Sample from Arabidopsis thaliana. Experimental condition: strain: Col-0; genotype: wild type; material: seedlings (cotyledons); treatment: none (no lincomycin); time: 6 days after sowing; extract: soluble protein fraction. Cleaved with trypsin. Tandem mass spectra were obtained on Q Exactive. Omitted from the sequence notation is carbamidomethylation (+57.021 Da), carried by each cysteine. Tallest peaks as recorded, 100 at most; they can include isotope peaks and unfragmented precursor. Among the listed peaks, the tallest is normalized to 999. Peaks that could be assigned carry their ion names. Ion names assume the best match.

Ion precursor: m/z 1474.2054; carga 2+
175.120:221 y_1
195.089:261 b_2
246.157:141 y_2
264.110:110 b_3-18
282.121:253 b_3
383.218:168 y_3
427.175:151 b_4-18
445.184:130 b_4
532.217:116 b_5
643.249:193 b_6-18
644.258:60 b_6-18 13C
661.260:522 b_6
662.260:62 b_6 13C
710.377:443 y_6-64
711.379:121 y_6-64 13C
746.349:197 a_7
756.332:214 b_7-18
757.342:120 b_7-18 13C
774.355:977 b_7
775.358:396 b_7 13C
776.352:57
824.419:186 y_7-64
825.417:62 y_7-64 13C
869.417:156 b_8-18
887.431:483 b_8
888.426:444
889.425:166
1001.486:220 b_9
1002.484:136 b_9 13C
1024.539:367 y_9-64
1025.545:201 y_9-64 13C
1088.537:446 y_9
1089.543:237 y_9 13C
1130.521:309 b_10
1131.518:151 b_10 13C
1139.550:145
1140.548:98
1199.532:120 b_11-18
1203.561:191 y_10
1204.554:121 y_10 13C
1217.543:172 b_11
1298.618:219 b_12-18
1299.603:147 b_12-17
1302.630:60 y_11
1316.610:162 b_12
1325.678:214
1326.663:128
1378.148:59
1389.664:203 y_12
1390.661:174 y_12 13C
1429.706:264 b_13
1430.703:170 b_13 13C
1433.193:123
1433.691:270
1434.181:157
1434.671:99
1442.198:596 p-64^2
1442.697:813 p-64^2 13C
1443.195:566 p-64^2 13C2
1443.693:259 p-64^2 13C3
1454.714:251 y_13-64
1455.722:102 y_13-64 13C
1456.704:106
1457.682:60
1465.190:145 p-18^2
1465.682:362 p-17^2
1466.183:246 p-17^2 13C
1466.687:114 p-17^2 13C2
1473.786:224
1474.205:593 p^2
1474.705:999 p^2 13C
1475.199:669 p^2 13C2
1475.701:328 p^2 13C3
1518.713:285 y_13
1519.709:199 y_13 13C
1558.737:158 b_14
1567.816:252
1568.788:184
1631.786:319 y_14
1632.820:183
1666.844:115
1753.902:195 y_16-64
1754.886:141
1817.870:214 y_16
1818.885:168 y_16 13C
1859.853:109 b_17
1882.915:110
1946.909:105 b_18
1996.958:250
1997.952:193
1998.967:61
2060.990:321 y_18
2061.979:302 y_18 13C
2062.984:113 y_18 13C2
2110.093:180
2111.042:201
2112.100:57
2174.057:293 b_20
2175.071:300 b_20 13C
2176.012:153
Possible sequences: {"GHSYSEIINESVIESVDSLNPFM[Oxidation]HAR": "near certain, 98%"}
Modifications: oxidation on M23 | Formula: C127H195N35O44S | Monoisotopic mass: 2946.3818 Da | Error: +4.9 ppm | Bonds covered: 21 of 25 | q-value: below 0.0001 | Species: Arabidopsis thaliana